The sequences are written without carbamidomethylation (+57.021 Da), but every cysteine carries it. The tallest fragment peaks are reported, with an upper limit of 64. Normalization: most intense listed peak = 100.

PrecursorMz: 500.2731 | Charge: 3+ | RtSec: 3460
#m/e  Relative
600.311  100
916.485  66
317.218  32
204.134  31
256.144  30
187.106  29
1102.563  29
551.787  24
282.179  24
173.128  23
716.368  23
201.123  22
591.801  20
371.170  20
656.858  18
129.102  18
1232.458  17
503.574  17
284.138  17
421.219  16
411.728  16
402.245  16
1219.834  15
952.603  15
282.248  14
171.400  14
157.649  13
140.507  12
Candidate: VSLPWSLHFDIGK
Est. probability: 99%
Mods: none | Share of listed intensity explained: 76% | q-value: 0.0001 | Precursor neutral mass: 1497.797 Da
Matched peaks: 204.134 -> y2, 317.218 -> y3, 716.368 -> y6, 916.485 -> y8, 1102.563 -> y9, 551.787 -> y9 2+, 600.311 -> y10 2+, 656.858 -> y11 2+, 187.106 -> b2, 591.801 -> b10 2+, 129.102 -> y1-H2O, 282.179 -> b3-H2O, 173.128 -> int. SL-CO, 201.123 -> int. SL, 256.144 -> int. PW-CO, 284.138 -> int. PW, 371.170 -> int. PWS

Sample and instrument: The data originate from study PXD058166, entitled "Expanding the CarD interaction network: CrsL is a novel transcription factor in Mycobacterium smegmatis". Sample: Mycolicibacterium smegmatis. The enzyme used for digestion was trypsin. Measured on Orbitrap Fusion Lumos (HCD).